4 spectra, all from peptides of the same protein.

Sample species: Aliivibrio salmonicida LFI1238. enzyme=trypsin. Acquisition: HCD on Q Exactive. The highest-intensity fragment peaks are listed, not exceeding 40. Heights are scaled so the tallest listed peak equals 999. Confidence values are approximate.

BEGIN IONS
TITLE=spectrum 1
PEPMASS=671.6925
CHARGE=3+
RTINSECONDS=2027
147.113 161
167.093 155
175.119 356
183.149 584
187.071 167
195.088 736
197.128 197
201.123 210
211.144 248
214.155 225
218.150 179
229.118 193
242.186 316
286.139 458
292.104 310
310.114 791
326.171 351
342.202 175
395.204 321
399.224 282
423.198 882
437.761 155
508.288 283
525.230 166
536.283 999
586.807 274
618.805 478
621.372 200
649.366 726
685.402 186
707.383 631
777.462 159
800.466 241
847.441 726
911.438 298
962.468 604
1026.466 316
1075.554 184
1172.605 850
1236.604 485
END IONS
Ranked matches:
#1 HGDIILKPLDGM[Oxidation]GGASIFR (0.99)
Annotated peaks:
* 536.28 = b5
* 423.20 = b4
* 1172.61 = y12-CH4SO
* 310.11 = b3
* 195.09 = b2
* 649.37 = b6
* 847.44 = y9-CH4SO
* 707.38 = y7
* 962.47 = y10-CH4SO
* 183.15 = internal PL-CO
* 1236.60 = y12
* 618.81 = y12++
* 286.14 = internal GDI
* 175.12 = y1
* 326.17 = internal PLD
* 395.20 = a4
* 242.19 = internal LK
* 1026.47 = y10
* 292.10 = b3-H2O
* 911.44 = y9
* 508.29 = a5
* 399.22 = internal GDII
* 586.81 = y12-CH4SO++
* 211.14 = internal PL
* 201.12 = internal SI
* 621.37 = a6
* 229.12 = internal DI
* 1075.55 = y11-CH4SO
* 342.20 = internal DII
* 777.46 = b7
* 167.09 = a2
* 437.76 = b8++

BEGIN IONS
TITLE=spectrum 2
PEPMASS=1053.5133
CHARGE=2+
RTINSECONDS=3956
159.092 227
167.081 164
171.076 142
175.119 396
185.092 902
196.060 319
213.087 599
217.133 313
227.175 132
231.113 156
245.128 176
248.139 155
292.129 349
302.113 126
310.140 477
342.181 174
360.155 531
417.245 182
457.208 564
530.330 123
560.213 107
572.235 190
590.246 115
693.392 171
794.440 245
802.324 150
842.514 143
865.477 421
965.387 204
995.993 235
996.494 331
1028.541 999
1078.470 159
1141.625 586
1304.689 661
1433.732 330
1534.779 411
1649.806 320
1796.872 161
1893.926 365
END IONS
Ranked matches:
#1 DPPFDTEYIYATYILER (0.90)
Annotated peaks:
* 1028.54 = y8
* 185.09 = a2
* 1304.69 = y10
* 213.09 = b2
* 1141.63 = y9
* 457.21 = b4
* 360.16 = internal PFD
* 310.14 = b3
* 865.48 = y7
* 1534.78 = y12
* 175.12 = y1
* 1893.93 = y15
* 292.13 = b3-H2O
* 996.49 = y16++ 13C
* 1433.73 = y11
* 1649.81 = y13
* 217.13 = internal PF-CO
* 794.44 = y6
* 995.99 = y16++
* 965.39 = b8
* 572.24 = b5
* 417.25 = y3
* 245.13 = internal PF
* 342.18 = internal PPF
* 693.39 = y5
* 1796.87 = y14
* 1078.47 = b9
* 802.32 = b7
* 227.18 = internal IL
* 530.33 = y4
* 590.25 = internal PFDTE

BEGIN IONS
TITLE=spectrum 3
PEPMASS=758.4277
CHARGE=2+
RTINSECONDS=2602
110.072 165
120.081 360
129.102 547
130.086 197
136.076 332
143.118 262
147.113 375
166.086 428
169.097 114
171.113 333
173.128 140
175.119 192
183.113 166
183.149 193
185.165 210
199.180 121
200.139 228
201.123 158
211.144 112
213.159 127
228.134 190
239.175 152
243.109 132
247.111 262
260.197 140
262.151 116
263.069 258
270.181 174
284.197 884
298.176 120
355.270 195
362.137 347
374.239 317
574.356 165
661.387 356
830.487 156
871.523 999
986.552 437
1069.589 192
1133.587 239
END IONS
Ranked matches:
#1 LGIVM[Oxidation]DPISSINIK (0.99)
Annotated peaks:
* 871.52 = y8
* 284.20 = b3
* 129.10 = y1-H2O
* 986.55 = y9
* 147.11 = y1
* 661.39 = y6
* 362.14 = internal VM[Oxidation]D
* 171.11 = b2
* 374.24 = y3
* 247.11 = internal VM[Oxidation]
* 143.12 = a2
* 263.07 = internal M[Oxidation]D
* 1133.59 = y10
* 200.14 = internal IN-CO
* 185.17 = internal IV-CO
* 130.09 = y1-NH3
* 183.15 = internal PI-CO
* 1069.59 = y10-CH4SO
* 228.13 = internal IN
* 270.18 = internal GIV
* 183.11 = internal IS-H2O
* 574.36 = y5
* 201.12 = internal IS
* 173.13 = internal IS-CO
* 260.20 = y2
* 213.16 = internal IV
* 298.18 = internal PIS
* 211.14 = internal PI

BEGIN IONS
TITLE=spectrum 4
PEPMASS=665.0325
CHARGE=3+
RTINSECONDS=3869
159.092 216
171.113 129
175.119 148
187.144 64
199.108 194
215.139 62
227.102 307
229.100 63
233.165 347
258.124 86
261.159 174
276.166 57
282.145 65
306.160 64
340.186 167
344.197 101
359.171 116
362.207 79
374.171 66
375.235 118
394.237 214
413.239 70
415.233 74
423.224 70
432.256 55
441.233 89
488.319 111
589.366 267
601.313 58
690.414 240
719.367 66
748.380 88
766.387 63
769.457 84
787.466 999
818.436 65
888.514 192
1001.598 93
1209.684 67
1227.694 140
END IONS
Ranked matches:
#1 LFTAWFPELTPTTLVTR (0.99)
Annotated peaks:
* 787.47 = y7
* 233.17 = a2
* 227.10 = internal PE
* 589.37 = y5
* 690.41 = y6
* 159.09 = Imm-W
* 394.24 = y7++
* 199.11 = internal TP
* 888.51 = y8
* 261.16 = b2
* 340.19 = internal PEL
* 175.12 = y1
* 1227.69 = y11
* 171.11 = internal TP-CO
* 375.24 = y3
* 359.17 = internal TAW
* 488.32 = y4
* 344.20 = b3-H2O
* 1001.60 = y9
* 441.23 = internal PELT
* 748.38 = b6-H2O
* 258.12 = internal AW
* 769.46 = y7-H2O
* 362.21 = b3
* 415.23 = b4-H2O
* 413.24 = internal LTPT
* 1209.68 = y11-H2O
* 374.17 = internal FPE
* 187.14 = internal LT-CO
* 766.39 = b6
* 215.14 = internal LT
* 601.31 = b5-H2O
* 276.17 = y2

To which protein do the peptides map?
Glutathione synthetase (gshB, B6EMV4).

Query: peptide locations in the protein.
LGIVMDPISSINIK (14-27), DPPFDTEYIYATYILER (98-114), LFTAWFPELTPTTLVTR (136-152), HGDIILKPLDGMGGASIFR (164-182).

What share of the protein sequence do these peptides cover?
Residues covered: 67; residues in the protein: 328; coverage: 20%.